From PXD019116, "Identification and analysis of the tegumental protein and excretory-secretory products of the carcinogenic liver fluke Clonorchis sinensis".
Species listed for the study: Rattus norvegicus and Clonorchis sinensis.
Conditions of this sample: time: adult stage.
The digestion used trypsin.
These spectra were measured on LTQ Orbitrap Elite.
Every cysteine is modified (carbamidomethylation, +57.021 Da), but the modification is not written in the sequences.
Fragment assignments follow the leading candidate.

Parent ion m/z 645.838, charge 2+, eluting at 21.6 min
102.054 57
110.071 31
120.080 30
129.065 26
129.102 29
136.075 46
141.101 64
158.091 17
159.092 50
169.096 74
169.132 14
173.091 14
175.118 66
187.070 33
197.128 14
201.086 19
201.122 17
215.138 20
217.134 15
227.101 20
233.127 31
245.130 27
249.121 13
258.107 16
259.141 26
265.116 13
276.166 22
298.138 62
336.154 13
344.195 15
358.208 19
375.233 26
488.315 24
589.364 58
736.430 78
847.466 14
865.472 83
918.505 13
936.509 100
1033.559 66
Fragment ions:
936.509 → y8
865.472 → y7
736.430 → y6
169.096 → PA internal
175.118 → y1
1033.559 → y9
141.101 → PA-CO internal
298.138 → EPA internal
589.364 → y5
102.054 → Imm-E
187.070 → GE internal
120.080 → Imm-F
129.065 → b2
375.233 → y3
259.141 → y2-NH3
488.315 → y4
276.166 → y2
215.138 → TL internal
227.101 → EP internal
201.086 → AE internal
358.208 → y3-NH3
158.091 → y1-NH3
201.122 → VT internal
258.107 → b3
173.091 → AE-CO internal
197.128 → TL-H2O internal
847.466 → y7-H2O
249.121 → FT internal
918.505 → y8-H2O
Top candidate: AGEPAEFTLVTR
ID confidence: 0.99
Modifications: none; Molecular formula: C57H91N15O19; Share of listed intensity explained: 79%; Bonds covered: 10 of 11; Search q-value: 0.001; Protein match: Filamin (CLF_101494, G7Y5W0)